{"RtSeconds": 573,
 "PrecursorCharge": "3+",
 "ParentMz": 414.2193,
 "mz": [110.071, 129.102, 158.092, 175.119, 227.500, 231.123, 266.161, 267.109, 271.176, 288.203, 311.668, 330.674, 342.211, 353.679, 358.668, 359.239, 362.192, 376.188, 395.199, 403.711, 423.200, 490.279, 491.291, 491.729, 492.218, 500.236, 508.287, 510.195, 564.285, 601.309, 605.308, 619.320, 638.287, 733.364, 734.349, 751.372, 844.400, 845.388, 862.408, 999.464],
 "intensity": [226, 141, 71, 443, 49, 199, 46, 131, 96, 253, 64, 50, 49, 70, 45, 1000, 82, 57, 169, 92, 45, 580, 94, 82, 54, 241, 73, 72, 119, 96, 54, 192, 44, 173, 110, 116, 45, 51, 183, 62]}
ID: LKHENEMALR, probability 99%
Molecular formula: C52H89N17O16S
Monoisotopic mass: 1239.6394 Da
Error: -2.7 ppm
Explained intensity: 80%
Cleavages seen: 9 of 9
Peak identities: 175.119: y1+, 288.203: y2+, 359.239: y3+, 490.279: y4+, 619.320: y5+, 733.364: y6+, 862.408: y7+, 999.464: y8+, 500.236: y8++, 564.285: y9++, 508.287: b4+, 311.668: b5++, 751.372: b6+, 376.188: b6++, 158.092: y1-NH3+, 271.176: y2-NH3+, 342.211: y3-NH3+, 601.309: y5-H2O+, 358.668: y6-NH3++, 844.400: y7-H2O+, 845.388: y7-NH3+, 605.308: b5-NH3+, 734.349: b6-NH3+, 266.161: internal KH, 267.109: internal HE, 510.195: internal HENE, 110.071: imm(H)

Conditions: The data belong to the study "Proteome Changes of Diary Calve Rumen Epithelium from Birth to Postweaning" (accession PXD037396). Source organism: Bos taurus. Conditions of this sample: strain: Holstein; material: rumen epithelium. Enzyme: trypsin. Which instrument and fragmentation? Q Exactive HF and HCD.